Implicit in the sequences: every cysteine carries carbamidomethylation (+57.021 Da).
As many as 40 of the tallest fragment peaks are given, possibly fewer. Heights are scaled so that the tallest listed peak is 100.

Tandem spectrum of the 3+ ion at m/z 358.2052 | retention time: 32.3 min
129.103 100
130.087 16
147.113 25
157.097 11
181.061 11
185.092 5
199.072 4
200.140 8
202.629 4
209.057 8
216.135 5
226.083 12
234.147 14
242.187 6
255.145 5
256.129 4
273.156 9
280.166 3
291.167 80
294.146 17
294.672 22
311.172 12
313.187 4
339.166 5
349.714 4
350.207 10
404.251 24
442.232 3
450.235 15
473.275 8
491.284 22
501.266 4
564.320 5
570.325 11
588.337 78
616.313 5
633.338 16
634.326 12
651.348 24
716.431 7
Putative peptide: ENIKPSLGSK
Estimated probability: 99%
Calculated mass: 1071.5924 Da
Cleavages seen: 7 of 9
Protein match: AT-rich interactive domain-containing protein 4B (ARID4B, Q4LE39)
Position in protein: 463-472
Order not fixed by the main ion series: E1-I3
Ions assigned:
129.10: y1-H2O
130.09: y1-NH3
147.11: y1
157.10: internal PS-CO
185.09: internal PS
202.63: y4^2
216.14: y2-H2O
226.08: b2-H2O
234.15: y2
242.19: internal IK
273.16: y3-H2O
291.17: y3
294.67: y6^2
313.19: internal KPS
339.17: b3-H2O
349.71: y7-H2O^2
350.21: y7-NH3^2
404.25: y4
442.23: internal PSLGS
473.28: y5-H2O
491.28: y5
564.32: b5-H2O
570.33: y6-H2O
588.34: y6
651.35: b6-H2O
716.43: y7

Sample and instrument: Sample organism: Homo sapiens. Proteolysis was carried out with trypsin. The method of fragmentation was HCD.